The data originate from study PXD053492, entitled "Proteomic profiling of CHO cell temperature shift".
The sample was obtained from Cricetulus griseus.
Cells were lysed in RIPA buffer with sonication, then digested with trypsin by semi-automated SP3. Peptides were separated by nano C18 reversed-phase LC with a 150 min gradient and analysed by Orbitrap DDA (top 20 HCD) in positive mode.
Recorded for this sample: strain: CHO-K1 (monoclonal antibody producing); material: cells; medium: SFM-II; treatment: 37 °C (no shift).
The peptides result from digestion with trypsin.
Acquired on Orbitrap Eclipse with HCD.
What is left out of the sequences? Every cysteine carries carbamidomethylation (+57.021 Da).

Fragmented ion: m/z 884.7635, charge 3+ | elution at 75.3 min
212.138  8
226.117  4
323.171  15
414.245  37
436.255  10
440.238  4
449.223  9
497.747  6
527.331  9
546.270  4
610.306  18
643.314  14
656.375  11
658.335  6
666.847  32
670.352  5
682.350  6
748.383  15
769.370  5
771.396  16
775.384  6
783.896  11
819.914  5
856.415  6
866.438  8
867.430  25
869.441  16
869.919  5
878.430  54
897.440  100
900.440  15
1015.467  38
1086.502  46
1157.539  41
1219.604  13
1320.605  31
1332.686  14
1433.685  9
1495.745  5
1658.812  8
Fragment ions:
QP internal: 226.117
QPP internal: 323.171
y4: 414.245
PPQL internal: 436.255
b8 2+: 449.223
b9 2+: 497.747
y5: 527.331
b11 2+: 610.306
y6: 656.375
b12-NH3 2+: 658.335
b12 2+: 666.847
PPQLYA internal: 670.352
b6: 682.350
b13 2+: 748.383
y7: 771.396
b14-NH3 2+: 775.384
b14 2+: 783.896
a8: 869.441
y16-NH3 2+: 869.919
y16 2+: 878.430
b8: 897.440
y8: 900.440
y9: 1015.467
y10: 1086.502
y11: 1157.539
b11: 1219.604
y12: 1320.605
b12: 1332.686
y13: 1433.685
b13: 1495.745
Matches:
1. IRGPEESQPPQLYAADEDELPAAR: 0.99
Chemical formula: C114H178N32O41 | Calculated mass: 2651.2827 Da | Error: -5.3 ppm | Source protein: Exosome complex component MTR3 (Exosc6, A0A8C2LEA3) | Protein positions: 8-31 | Protein's organism: Cricetulus griseus | Measured neutral mass: 2651.269 Da